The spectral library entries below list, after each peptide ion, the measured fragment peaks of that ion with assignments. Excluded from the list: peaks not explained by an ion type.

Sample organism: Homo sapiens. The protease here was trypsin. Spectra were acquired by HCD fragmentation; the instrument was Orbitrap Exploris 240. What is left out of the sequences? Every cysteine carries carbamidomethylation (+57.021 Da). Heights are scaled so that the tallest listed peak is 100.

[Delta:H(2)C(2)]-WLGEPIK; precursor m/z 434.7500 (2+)
129.102 34 y1-18
130.086 26 y1-17
147.113 49 y1
185.107 68 a1
213.102 11 b1
260.198 9 y2
284.124 18 internal GEP
298.192 23 a2
357.250 100 y3
397.207 11 internal LGEP
426.237 10 precursor-17(2+)
468.283 16 y4-18
543.313 45 y5
656.398 77 y6
ID confidence: strong